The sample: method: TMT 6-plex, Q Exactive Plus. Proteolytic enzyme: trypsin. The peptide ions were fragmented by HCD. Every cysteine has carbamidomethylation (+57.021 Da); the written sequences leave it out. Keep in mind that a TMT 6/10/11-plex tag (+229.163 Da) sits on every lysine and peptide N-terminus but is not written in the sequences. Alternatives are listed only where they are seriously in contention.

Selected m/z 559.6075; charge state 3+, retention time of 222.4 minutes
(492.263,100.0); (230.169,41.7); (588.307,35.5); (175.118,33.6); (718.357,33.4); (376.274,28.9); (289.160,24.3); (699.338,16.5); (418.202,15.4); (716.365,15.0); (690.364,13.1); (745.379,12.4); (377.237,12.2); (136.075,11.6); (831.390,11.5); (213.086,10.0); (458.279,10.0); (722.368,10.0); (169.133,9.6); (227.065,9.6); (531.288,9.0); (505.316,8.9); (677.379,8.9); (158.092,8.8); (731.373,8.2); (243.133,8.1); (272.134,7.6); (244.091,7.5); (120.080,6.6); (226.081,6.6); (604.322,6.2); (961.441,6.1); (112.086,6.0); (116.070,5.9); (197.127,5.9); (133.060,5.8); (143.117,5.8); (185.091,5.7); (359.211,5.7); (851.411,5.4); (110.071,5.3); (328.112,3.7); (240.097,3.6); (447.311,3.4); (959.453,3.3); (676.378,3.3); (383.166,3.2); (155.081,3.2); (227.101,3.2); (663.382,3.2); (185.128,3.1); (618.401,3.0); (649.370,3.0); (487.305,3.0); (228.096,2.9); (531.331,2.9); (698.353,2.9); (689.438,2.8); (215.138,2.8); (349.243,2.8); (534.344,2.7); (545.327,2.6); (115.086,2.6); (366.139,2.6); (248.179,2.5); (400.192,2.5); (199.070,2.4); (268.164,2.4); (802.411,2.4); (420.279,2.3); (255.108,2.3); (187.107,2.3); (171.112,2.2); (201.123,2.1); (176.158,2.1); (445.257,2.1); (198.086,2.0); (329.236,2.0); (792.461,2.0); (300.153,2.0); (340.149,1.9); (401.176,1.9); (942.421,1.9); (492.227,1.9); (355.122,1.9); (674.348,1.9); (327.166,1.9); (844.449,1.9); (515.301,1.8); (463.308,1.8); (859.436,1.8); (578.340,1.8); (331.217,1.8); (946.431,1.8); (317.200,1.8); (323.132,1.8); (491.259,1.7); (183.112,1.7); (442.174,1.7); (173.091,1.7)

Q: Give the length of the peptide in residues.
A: Peptide length = 12 residues.

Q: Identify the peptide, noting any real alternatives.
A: FDPEQDQGLENR
Reliability: 99%

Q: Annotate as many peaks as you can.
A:
y1: 175.118
y2: 289.160
y3: 418.202
y4: 531.288
y5: 588.307
y6: 716.365
y7: 831.390
y8: 959.453
b1: 377.237
b2: 492.263
b4: 718.357
b6: 961.441
y1-NH3: 158.092
y2-NH3: 272.134
y3-H2O: 400.192
y3-NH3: 401.176
y6-H2O: 698.353
y6-NH3: 699.338
y8-NH3: 942.421
a1: 349.243
a4: 690.364
int GL-CO: 143.117
int GL: 171.112
int DP-CO: 185.091
int DP: 213.086
int LE-CO: 215.138
int PE: 227.101
int LE: 243.133
int QD: 244.091
int GLE: 300.153
Imm-R-NH3: 112.086
Imm-F: 120.080
cleaved tag: 230.169

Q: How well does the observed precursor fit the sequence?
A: Error +0.1 ppm vs. calculated m/z 559.6074.

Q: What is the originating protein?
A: ENTH domain-containing protein (CHLRE_09g393136v5, A0A2K3DEC1), residues 170 to 181.